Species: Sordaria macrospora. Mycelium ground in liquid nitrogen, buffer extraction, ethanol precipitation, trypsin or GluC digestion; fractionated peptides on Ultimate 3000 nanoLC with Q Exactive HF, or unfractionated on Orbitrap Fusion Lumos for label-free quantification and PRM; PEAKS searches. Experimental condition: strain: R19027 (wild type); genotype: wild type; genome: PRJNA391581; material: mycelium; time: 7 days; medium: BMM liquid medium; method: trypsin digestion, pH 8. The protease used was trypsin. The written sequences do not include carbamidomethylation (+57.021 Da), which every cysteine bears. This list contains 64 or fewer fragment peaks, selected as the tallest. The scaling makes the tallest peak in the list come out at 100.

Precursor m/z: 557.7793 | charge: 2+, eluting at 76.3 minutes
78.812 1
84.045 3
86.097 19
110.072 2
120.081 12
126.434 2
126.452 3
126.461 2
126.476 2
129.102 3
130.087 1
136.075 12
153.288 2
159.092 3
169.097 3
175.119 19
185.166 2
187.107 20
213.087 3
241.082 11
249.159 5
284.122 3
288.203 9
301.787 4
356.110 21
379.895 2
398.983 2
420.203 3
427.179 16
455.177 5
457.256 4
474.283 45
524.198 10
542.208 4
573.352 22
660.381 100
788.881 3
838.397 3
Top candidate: [Gln->pyro-Glu]-QEDVSVWLR
Estimated confidence: 99%
Could also be: none close
Modified residues: cyclisation to pyroglutamate on the N-terminus | Molecular formula: C50H75N13O16 | Calculated monoisotopic mass: 1113.5455 Da | Error: -1.3 ppm | Intensity explained: 82% | Backbone bonds with an ion: 7 of 8 | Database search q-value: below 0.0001 | Taxon: Sordaria macrospora | Residues whose order the peaks leave open: Q1-E2
Ions assigned: y5 at 660.381; y3 at 474.283; y4 at 573.352; b3 at 356.110; int(VS) at 187.107; y1 at 175.119; immonium L/I at 86.097; a4 at 427.179; b2 at 241.082; b5-H2O at 524.198; y2 at 288.203; b4 at 455.177; y3-NH3 at 457.256; b5 at 542.208; int(VS-H2O) at 169.097; immonium W at 159.092; a1 at 84.045; a2 at 213.087